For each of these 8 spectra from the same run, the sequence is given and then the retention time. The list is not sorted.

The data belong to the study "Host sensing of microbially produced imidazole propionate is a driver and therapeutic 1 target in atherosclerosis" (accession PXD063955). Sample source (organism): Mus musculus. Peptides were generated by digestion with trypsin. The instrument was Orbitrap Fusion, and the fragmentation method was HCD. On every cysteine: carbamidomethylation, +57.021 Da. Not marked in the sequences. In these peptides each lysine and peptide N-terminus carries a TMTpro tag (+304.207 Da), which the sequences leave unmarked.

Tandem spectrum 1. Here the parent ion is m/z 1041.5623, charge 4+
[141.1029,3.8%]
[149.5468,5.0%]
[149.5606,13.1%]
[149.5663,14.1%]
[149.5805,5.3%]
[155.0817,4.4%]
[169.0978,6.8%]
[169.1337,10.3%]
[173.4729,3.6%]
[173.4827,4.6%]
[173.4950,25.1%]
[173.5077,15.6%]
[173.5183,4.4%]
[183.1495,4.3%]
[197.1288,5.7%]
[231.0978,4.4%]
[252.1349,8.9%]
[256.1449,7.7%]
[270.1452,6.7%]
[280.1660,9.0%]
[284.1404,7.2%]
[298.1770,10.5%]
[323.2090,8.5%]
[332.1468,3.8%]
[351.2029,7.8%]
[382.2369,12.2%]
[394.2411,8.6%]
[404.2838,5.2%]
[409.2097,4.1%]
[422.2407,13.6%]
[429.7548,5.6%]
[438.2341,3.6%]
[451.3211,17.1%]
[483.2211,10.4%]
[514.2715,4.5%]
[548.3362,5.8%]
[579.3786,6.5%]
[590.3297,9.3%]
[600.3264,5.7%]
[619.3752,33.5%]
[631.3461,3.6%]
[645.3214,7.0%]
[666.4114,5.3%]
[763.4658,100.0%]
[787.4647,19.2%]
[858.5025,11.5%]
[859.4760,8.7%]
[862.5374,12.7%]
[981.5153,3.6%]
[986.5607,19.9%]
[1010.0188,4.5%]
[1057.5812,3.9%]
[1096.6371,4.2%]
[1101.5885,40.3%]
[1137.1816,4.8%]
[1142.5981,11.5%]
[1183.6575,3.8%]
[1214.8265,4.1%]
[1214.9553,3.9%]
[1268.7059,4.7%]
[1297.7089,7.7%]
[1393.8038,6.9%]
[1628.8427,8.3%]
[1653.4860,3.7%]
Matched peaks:
y(4) 763.4658
b(9) 1101.5885
b(4) 619.3752
b(8) 986.5607
b(6) 787.4647
y(1) 451.3211
PGPVA internal 422.2407
y(5) 862.5374
y(4)²⁺ 382.2369
b(7) 858.5025
PVT internal 298.1770
PAAQD internal 483.2211
PV-CO internal 169.1337
PVT-H2O internal 280.1660
PGP internal 252.1349
b(14) 1628.8427
PGPV internal 351.2029
b(11) 1297.7089
PW-CO internal 256.1449
PW internal 284.1404
y(10) 1393.8038
AP internal 169.0978
PAT internal 270.1452
y(2) 579.3786
b(3) 548.3362
PV internal 197.1288
y(3) 666.4114
b(1) 404.2838
PG internal 155.0817
TE internal 231.0978
y(7) 1096.6371
y(17)²⁺ 1057.5812
AP-CO internal 141.1029
y(8) 1183.6575
TET internal 332.1468
PLSSFV internal 631.3461
PAPAT internal 438.2341
ID: VSGAPAAQDPVTETPGPVAPAPATPWPLSSFVPSQK, probability 0.99
tR = 305.5 min

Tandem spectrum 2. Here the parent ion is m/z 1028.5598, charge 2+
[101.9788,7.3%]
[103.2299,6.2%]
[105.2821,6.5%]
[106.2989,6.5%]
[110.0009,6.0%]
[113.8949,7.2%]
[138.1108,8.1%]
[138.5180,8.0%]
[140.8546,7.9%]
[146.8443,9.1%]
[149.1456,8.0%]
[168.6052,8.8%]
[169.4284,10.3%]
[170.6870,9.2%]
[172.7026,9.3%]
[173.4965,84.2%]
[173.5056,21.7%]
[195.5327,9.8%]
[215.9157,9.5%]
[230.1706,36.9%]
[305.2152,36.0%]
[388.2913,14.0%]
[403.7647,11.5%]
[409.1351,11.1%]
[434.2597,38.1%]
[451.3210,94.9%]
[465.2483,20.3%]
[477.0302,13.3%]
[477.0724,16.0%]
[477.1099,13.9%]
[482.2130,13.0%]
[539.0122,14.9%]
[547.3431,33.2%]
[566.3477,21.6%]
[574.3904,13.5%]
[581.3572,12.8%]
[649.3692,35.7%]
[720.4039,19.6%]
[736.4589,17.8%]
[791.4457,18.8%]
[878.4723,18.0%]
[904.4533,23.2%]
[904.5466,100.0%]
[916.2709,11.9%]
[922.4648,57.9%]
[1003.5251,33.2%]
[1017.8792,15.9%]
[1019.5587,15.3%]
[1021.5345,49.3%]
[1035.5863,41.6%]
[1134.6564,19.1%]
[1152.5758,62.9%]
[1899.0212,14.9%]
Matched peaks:
y(6) 904.5466
y(1) 451.3210
b(7) 1152.5758
b(5) 922.4648
b(6) 1021.5345
y(7) 1035.5863
b(1) 434.2597
intact tag 305.2152
b(6)-H2O 1003.5251
b(2) 547.3431
b(5)-H2O 904.4533
y(2) 566.3477
y(8) 1134.6564
y(4) 736.4589
precursor-H2O²⁺ 1019.5587
ID: ELCQSVMPAGIDK, probability 0.99
tR = 157.8 min

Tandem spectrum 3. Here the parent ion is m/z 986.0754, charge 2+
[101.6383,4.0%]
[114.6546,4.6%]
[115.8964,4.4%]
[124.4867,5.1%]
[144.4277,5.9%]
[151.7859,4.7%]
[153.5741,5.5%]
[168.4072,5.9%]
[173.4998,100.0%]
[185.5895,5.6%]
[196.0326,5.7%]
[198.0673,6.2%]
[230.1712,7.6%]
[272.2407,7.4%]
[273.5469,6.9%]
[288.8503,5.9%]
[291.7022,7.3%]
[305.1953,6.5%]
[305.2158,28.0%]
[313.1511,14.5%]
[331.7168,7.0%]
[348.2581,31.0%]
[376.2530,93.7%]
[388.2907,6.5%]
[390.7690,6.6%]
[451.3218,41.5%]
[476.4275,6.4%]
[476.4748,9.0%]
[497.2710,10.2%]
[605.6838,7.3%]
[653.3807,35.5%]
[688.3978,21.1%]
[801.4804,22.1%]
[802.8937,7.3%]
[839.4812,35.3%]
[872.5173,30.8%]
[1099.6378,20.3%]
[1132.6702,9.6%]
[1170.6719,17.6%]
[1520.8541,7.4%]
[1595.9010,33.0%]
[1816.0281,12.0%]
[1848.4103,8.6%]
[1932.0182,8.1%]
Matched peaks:
b(1) 376.2530
y(1) 451.3218
y(3) 653.3807
y(5) 839.4812
y(12) 1595.9010
a(1) 348.2581
b(6) 872.5173
intact tag 305.2158
b(5) 801.4804
b(4) 688.3978
y(7) 1099.6378
y(8) 1170.6719
PSQ internal 313.1511
PSQLA internal 497.2710
b(8) 1132.6702
ID: APSQLALFSVSDK, probability 0.99
tR = 210.0 min

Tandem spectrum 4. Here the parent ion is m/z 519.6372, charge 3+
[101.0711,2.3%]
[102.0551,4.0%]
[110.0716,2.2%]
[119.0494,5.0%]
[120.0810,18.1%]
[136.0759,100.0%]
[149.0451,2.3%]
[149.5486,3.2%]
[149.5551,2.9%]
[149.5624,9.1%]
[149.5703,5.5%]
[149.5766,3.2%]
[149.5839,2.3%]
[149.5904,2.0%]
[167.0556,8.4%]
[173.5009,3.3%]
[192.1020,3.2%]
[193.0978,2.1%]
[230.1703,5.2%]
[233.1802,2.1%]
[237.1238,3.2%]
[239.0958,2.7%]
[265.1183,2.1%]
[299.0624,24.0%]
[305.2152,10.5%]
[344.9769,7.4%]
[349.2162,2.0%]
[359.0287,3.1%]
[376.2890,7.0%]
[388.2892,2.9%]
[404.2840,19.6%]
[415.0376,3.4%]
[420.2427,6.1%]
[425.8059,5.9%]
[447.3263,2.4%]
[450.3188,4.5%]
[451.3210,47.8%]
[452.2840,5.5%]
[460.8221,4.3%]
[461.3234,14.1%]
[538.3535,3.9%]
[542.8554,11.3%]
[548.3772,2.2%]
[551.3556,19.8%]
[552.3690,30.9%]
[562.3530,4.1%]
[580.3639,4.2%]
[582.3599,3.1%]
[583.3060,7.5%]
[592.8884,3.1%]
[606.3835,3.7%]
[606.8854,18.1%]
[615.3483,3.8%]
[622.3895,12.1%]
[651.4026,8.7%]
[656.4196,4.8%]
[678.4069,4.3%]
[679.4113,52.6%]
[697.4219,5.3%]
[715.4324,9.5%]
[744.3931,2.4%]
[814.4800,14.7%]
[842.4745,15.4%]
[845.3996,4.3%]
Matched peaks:
Y immonium 136.0759
b(4) 679.4113
y(1) 451.3210
y(2) 552.3690
b(2) 551.3556
b(1) 404.2840
F immonium 120.0810
b(5) 842.4745
a(5) 814.4800
b(3) 622.3895
intact tag 305.2152
y(3) 715.4324
a(1) 376.2890
y(3)-H2O 697.4219
YT-CO internal 237.1238
YT internal 265.1183
y(3)-H2O²⁺ 349.2162
ID: VFAGYYTK, probability 0.99
tR = 138.3 min

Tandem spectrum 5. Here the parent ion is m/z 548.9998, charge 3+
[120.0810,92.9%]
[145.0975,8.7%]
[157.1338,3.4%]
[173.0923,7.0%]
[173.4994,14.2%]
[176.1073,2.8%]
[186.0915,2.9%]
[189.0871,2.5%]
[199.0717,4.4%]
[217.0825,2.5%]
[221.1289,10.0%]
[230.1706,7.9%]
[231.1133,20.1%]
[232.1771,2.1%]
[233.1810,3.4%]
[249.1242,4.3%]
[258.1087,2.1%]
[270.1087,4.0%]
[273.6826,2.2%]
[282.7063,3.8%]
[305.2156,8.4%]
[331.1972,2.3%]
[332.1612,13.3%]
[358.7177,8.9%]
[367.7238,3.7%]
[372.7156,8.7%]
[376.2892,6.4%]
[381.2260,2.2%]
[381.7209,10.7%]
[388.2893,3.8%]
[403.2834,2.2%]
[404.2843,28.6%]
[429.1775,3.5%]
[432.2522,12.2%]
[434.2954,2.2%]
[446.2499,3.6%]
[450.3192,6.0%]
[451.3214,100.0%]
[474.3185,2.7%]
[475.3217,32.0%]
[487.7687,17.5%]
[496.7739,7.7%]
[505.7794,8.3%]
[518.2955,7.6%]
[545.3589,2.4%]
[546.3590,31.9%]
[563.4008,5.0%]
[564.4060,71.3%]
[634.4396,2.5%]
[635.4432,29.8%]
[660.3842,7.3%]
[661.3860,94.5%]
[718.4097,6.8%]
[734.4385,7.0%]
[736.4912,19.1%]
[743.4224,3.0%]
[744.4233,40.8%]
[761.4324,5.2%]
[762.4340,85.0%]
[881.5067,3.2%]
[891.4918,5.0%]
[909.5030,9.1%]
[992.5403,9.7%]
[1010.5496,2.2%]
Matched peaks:
y(1) 451.3214
b(4) 661.3860
F immonium 120.0810
b(5) 762.4340
y(2) 564.4060
b(5)-H2O 744.4233
b(2) 475.3217
b(3) 546.3590
y(3) 635.4432
b(1) 404.2843
TF-H2O internal 231.1133
y(4) 736.4912
TF-CO internal 221.1289
b(7)-H2O 992.5403
b(6) 909.5030
TA-CO internal 145.0975
intact tag 305.2156
TA internal 173.0923
a(5) 734.4385
a(1) 376.2892
b(6)-H2O 891.4918
DT-H2O internal 199.0717
TF internal 249.1242
y(2)²⁺ 282.7063
a(6) 881.5067
DT-CO internal 189.0871
DT internal 217.0825
b(7) 1010.5496
y(1)-NH3 434.2954
AAD internal 258.1087
ID: VAADTFTALK, probability 0.99
tR = 163.5 min

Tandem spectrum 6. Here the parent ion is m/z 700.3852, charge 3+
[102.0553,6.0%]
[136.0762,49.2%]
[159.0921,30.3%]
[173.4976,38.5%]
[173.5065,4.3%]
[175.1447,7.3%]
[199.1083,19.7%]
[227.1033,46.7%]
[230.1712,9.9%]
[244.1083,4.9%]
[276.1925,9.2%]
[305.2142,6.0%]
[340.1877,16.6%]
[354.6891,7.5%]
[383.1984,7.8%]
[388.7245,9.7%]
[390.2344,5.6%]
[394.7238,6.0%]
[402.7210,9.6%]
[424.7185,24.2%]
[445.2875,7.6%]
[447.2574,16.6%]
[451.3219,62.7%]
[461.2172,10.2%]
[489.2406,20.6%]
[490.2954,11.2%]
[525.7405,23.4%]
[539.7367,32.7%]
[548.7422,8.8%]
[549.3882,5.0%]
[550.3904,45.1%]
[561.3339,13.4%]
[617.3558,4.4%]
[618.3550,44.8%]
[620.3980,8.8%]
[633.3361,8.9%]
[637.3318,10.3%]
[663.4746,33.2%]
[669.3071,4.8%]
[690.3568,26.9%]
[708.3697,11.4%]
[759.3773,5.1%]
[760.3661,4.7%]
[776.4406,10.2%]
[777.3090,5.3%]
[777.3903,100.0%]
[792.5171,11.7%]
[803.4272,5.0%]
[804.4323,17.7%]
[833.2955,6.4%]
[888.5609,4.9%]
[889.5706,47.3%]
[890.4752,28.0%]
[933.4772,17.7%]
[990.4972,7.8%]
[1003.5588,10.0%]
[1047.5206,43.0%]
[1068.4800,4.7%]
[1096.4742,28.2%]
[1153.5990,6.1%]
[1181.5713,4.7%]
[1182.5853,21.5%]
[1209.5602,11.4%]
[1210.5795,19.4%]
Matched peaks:
y(1) 451.3219
Y immonium 136.0762
y(5) 889.5706
PE internal 227.1033
y(2) 550.3904
b(4) 618.3550
b(8) 1047.5206
y(3) 663.4746
W immonium 159.0921
a(9) 1182.5853
PE-CO internal 199.1083
b(9) 1210.5795
b(5) 804.4323
b(6) 933.4772
PEI internal 340.1877
b(3) 561.3339
y(4) 792.5171
b(2) 490.2954
a(5) 776.4406
b(7) 990.4972
y(5)²⁺ 445.2875
intact tag 305.2142
E immonium 102.0553
GW internal 244.1083
ID: GQAGWEGGYPEIVK, probability 0.99
tR = 159.7 min

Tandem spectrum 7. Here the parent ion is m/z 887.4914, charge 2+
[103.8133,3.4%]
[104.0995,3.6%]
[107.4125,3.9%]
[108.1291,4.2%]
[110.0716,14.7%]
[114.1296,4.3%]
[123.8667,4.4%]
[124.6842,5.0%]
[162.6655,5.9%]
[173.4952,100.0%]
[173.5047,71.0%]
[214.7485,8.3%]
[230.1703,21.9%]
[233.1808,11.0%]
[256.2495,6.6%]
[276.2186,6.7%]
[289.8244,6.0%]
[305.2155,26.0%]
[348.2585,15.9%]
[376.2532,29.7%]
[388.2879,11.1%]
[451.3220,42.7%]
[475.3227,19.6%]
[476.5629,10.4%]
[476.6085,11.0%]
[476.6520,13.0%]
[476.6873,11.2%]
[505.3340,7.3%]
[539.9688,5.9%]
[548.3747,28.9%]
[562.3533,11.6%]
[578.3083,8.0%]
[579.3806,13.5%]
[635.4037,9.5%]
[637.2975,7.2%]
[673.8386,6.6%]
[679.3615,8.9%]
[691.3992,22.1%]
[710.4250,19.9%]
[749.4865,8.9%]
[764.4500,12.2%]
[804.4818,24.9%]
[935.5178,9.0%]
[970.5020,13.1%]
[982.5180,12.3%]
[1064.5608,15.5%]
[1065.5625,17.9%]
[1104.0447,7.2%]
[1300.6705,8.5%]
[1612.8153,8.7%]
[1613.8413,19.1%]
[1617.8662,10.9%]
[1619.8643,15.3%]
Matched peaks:
y(1) 451.3220
b(1) 376.2532
intact tag 305.2155
b(5) 804.4818
b(4) 691.3992
y(3) 710.4250
b(2) 475.3227
b(7)+i 1065.5625
a(1) 348.2585
b(7) 1064.5608
y(2) 579.3806
y(5) 970.5020
b(3) 562.3533
b(6) 935.5178
ID: AVSEIMEMQK, probability 0.99
tR = 161.7 min

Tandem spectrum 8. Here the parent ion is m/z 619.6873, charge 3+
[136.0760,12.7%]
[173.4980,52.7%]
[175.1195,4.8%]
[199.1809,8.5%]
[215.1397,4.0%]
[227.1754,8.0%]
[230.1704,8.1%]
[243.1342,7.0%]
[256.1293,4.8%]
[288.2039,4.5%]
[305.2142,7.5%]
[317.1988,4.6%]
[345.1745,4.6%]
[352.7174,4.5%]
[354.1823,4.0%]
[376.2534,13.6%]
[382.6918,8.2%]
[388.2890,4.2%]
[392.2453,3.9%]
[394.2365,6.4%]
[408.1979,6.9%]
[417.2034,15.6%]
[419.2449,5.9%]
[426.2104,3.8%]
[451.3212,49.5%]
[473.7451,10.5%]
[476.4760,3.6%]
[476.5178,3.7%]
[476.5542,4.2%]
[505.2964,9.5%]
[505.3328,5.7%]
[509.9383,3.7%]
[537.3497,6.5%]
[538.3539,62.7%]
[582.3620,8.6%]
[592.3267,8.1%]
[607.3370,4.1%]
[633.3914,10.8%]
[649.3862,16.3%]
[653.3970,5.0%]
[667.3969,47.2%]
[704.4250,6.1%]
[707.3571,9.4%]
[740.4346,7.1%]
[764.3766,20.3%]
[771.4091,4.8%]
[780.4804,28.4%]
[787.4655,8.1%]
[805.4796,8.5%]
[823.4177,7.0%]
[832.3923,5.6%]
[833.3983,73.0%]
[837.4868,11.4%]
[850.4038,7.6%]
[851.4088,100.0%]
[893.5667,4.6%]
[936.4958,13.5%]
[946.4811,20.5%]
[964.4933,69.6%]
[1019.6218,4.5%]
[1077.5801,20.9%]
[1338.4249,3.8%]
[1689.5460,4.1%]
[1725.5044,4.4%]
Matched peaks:
b(6) 851.4088
b(6)-H2O 833.3983
b(7) 964.4933
y(2) 538.3539
y(1) 451.3212
y(3) 667.3969
y(4) 780.4804
b(8) 1077.5801
b(7)-H2O 946.4811
b(5) 764.3766
y(3)-H2O 649.3862
b(1) 376.2534
a(7) 936.4958
b(2) 505.2964
b(4) 707.3571
LL-CO internal 199.1809
b(3) 592.3267
LL internal 227.1754
intact tag 305.2142
a(6) 823.4177
LE internal 243.1342
y(5) 893.5667
LE-CO internal 215.1397
ID: AESDGSLLLESK, probability 0.99
tR = 140.4 min